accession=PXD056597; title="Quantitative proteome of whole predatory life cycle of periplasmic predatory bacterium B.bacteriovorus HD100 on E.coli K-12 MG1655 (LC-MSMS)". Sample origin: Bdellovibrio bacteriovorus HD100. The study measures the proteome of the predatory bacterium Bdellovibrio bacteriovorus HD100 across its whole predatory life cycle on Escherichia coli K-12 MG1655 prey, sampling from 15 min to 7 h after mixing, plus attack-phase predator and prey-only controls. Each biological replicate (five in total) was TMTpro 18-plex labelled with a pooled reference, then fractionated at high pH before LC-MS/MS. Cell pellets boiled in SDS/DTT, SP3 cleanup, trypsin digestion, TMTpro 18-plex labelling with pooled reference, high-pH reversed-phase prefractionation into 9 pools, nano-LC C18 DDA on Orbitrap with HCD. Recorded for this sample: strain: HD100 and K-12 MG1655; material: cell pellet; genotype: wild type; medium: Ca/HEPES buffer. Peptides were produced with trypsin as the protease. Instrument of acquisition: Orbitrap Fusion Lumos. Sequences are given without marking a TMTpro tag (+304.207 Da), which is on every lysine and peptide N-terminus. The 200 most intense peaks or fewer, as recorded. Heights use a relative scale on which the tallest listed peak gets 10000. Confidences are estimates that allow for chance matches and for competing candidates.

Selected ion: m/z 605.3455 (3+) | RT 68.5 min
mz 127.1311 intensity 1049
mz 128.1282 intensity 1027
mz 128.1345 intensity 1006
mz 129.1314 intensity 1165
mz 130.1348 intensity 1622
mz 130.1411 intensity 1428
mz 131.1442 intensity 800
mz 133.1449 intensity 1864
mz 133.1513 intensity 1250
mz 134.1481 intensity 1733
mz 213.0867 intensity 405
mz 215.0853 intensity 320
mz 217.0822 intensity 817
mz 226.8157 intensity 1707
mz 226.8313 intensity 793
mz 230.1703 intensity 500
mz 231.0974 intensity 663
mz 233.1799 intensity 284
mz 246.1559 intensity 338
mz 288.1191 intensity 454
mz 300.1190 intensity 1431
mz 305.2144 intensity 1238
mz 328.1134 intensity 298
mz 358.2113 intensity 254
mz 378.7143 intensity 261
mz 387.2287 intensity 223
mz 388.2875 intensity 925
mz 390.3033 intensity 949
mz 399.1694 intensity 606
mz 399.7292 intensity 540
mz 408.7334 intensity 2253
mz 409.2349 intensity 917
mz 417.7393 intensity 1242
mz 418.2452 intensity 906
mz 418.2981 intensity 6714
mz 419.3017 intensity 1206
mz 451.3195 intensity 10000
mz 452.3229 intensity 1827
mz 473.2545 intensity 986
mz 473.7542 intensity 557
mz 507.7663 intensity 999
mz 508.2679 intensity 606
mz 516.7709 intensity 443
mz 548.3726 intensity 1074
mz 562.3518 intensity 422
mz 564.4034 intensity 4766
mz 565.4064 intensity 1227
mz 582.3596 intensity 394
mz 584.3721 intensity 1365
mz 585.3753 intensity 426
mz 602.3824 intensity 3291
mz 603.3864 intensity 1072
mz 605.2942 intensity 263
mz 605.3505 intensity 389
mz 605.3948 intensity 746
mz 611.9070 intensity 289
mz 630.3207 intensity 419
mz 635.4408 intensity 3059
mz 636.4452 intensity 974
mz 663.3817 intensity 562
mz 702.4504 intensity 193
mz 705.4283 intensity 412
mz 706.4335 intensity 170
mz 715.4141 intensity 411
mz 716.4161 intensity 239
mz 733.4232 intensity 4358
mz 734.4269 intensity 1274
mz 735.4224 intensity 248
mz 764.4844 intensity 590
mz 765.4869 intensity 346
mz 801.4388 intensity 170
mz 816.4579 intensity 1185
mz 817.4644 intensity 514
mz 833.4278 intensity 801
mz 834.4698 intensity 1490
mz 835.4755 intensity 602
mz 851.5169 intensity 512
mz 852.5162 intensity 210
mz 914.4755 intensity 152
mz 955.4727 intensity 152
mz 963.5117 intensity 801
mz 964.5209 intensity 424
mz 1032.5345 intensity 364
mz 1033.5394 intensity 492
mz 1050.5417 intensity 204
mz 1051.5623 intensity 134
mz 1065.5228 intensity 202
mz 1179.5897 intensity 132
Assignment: LPSMTESEAIK
Certainty: 99%
Mods: only the fixed ones | Molecular formula: C67[13C]14H138N14[15N]4O25S | Mass error: -0.3 ppm | Explained intensity: 73% | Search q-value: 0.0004 | Source protein: Putative arsenate reductase (Bd0355, Q6MQV1) | Residues: 76-86 | Residues whose order the peaks leave open: P2-S3
Marked peaks: 451.3195 (y1) | 418.2981 (b1) | 564.4034 (y2) | 733.4232 (b4) | 602.3824 (b3) | 635.4408 (y3) | 133.1449 (reporter ion) | 452.3229 (y1 M+1) | 134.1481 (reporter ion) | 130.1348 (reporter ion) | 834.4698 (b5) | 130.1411 (reporter ion) | 584.3721 (b3-H2O) | 734.4269 (b4 M+1) | 133.1513 (reporter ion) | 305.2144 (tag ion) | 565.4064 (y2 M+1) | 419.3017 (b1 M+1) | 816.4579 (b5-H2O) | 129.1314 (reporter ion) | 603.3864 (b3 M+1) | 127.1311 (reporter ion) | 128.1282 (reporter ion) | 128.1345 (reporter ion) | 636.4452 (y3 M+1) | 390.3033 (a1) | 217.0822 (int ES) | 963.5117 (b6) | 131.1442 (reporter ion) | 231.0974 (int TE) | 835.4755 (b5 M+1) | 764.4844 (y4) | 817.4644 (b5-H2O M+1) | 851.5169 (y5) | 288.1191 (int SEA) | 585.3753 (b3-H2O M+1) | 964.5209 (b6 M+1) | 705.4283 (a4) | 715.4141 (b4-H2O) | 213.0867 (int TE-H2O) | 1032.5345 (b7-H2O) | 765.4869 (y4 M+1) | 716.4161 (b4-H2O M+1) | 852.5162 (y5 M+1) | 1050.5417 (b7) | 706.4335 (a4 M+1) | 1179.5897 (b8)